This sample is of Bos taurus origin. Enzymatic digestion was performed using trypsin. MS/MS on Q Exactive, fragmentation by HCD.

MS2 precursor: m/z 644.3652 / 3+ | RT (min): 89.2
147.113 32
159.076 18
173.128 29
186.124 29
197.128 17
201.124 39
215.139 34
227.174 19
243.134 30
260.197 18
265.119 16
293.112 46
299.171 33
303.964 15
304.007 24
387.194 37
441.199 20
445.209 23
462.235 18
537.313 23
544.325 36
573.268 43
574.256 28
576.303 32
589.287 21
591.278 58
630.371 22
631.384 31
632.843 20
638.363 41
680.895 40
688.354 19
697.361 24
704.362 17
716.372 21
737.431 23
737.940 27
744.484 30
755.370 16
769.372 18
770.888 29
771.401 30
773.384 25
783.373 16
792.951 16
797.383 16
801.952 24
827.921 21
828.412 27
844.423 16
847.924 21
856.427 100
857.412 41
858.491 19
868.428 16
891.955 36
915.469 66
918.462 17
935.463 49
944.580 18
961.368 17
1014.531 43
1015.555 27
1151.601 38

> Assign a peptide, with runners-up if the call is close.
QSLELTSDLSILQVTRK, very high

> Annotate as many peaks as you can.
638.363 precursor-H2O+++, 680.895 y12++, 147.113 y1, 631.384 y5, 744.484 y6, 801.952 y14++, 737.431 y13++, 630.371 y11++, 441.199 b4-NH3, 858.491 y15++, 944.580 y8, 792.951 y14-H2O++
Probable second peptide in the scan: QGLYELSAGNFELHVAQGDHFIK, 4+, precursor 644.07. Ions: 260.197 y2, 299.171 b3, 462.235 b4, 544.325 y4, 591.278 b5, 716.372 y6, 844.423 y7, 915.469 y8, 1014.531 y9